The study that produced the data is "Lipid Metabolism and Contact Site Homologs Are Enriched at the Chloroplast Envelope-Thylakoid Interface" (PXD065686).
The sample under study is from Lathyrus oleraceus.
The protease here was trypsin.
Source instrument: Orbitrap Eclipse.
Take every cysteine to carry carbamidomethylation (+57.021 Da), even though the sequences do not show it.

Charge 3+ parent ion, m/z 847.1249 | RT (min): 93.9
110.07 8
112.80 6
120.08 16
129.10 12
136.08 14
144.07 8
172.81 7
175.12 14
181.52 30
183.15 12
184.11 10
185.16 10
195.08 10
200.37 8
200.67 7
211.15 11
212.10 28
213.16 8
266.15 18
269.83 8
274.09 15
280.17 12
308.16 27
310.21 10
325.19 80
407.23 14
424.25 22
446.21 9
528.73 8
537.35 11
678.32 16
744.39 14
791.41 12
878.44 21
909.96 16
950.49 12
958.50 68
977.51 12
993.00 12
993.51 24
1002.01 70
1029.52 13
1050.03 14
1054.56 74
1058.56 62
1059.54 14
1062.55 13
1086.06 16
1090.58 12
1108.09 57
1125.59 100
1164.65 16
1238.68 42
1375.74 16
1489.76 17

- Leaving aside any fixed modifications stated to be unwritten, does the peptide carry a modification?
  No reportable modification.

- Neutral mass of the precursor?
  By the relation M = (m/z − 1.00728) × 3, M is 2538.353 Da.

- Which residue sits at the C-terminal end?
  Arginine (R)

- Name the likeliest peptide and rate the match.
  {"NPIVLSPSLENHIAPTYELLYR": "very high, 99%"}

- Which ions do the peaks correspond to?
  175.12 -> y1 +R, 1054.56 -> y8, 1125.59 -> y9 +A, 1238.68 -> y10 +I, 1375.74 -> y11 +H, 1489.76 -> y12 +N, 958.50 -> y16++, 1002.01 -> y17++ +S, 1058.56 -> y18++ +L, 1108.09 -> y19++ +V, 1164.65 -> y20++ +I, 212.10 -> b2 +NP, 325.19 -> b3 +I, 424.25 -> b4 +V, 537.35 -> b5 +L, 993.00 -> y17-H2O++, 993.51 -> y17-NH3++, 1050.03 -> y18-NH3++, 195.08 -> b2-NH3, 308.16 -> b3-NH3, 407.23 -> b4-NH3, 184.11 -> a2, 183.15 -> internal PI-CO, 185.16 -> internal IV-CO, 211.15 -> internal PI, 213.16 -> internal IV, 310.21 -> internal PIV, 678.32 -> internal PSLENH, 110.07 -> H immonium, 136.08 -> Y immonium

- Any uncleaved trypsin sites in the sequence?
  None.

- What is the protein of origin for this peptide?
  mTERF protein (KIW84_014278, A0A9D5BMN8, Pisum sativum), residues 132 to 153.

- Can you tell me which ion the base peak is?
  The peak at m/z 1125.59 is y9: the last 9 residues (APTYELLYR), charge 1+.